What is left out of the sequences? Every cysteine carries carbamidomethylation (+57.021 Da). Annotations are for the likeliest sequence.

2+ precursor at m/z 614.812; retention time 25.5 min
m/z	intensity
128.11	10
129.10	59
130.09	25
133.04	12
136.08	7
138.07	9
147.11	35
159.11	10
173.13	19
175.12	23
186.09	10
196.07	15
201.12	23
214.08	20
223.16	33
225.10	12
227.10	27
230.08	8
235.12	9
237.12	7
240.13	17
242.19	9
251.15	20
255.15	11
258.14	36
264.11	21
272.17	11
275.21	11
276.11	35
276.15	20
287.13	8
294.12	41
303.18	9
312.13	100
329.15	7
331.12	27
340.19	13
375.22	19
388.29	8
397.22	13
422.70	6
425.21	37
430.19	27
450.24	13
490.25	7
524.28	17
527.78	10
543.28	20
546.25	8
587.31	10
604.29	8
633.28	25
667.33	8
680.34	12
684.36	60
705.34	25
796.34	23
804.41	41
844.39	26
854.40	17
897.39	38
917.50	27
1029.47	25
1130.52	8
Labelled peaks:
147.11	y1
276.15	y2
375.22	y3
490.25	y4
604.29	y5
705.34	y6
804.41	y7
917.50	y8
527.78	y9++
312.13	b3
425.21	b4
524.28	b5
854.40	b8
129.10	y1-H2O
130.09	y1-NH3
258.14	y2-H2O
450.24	y8-H2O++
294.12	b3-H2O
397.22	a4
329.15	internal-NDV
331.12	internal-TND
430.19	internal-VTND
Peptide matches:
* SSHIVTNDVEK [99%]
Mods: none
Molecular formula: C51H85N15O20
Theoretical neutral mass: 1227.6095 Da
Share of listed intensity explained: 47%
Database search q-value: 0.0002
Protein match: Carboxylesterase, putative (TDE_0187, Q73RA4)
Protein positions: 232-242
Species: Treponema denticola
Precursor neutral mass: 1227.609 Da
Another precursor seems to contribute: VTGQCPHFQR, 2+, precursor 615.30. Ions: y1 175.12, b2 201.12, y2 303.18, y4 587.31, y5 684.36, y6 844.39, y8 1029.47, y9 1130.52

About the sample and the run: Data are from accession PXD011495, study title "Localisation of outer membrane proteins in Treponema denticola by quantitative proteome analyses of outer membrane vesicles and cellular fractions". Sample species: Treponema denticola ATCC 35405. Sample details: strain: ATCC 35405. The proteins were cleaved with trypsin. The data come from Q Exactive.